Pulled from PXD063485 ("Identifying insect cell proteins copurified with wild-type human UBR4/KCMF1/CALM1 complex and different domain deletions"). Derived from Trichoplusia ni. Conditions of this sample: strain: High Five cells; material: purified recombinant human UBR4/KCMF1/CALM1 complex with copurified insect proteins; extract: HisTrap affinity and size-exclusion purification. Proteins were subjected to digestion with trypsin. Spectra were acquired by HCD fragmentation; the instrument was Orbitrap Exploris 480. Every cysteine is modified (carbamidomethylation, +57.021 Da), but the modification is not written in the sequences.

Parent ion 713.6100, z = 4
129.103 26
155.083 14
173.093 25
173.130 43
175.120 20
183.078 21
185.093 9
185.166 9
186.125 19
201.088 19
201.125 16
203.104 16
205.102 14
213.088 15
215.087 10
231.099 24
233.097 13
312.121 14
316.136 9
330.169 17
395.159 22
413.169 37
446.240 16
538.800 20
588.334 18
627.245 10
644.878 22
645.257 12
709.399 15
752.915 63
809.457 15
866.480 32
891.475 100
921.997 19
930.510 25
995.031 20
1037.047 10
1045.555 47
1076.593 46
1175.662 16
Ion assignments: y_1 at 175.12, y_7 at 891.48, y_7^2+ at 446.24, y_9 at 1076.59, y_9^2+ at 538.80, y_10 at 1175.66, y_10^2+ at 588.33, y_11^2+ at 644.88, y_12^2+ at 709.40, y_13^2+ at 752.92, y_14^2+ at 809.46, y_15^2+ at 866.48, y_16^2+ at 930.51, y_17^2+ at 995.03, y_18^2+ at 1045.56, b_2 at 201.09, y_16-17^2+ at 922.00, y_18-17^2+ at 1037.05, b_2-18 at 183.08, b_3-18 at 312.12, b_4-18 at 413.17, b_6-18 at 645.26, a_2 at 173.09, internal-TV-28 at 173.13, internal-GK at 186.13, internal-TV at 201.13, internal-ET-28 at 203.10, internal-TM-28 at 205.10, internal-ET-18 at 213.09, internal-TM-18 at 215.09, internal-ET at 231.10, internal-TM at 233.10, internal-VTE at 330.17
Candidate sequences:
1. EAETMTVTEQNLSELVGKPTFKQDR (confidence 99%)
Mods: none; Calculated monoisotopic mass: 2850.4069 Da; Precursor mass error: +1.4 ppm; Cleavages seen: 13 of 24; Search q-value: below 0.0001; Neutral mass: 2850.411 Da; Residues the ladder does not order: E1-A2, E3-V7, G17-K18, P19-D24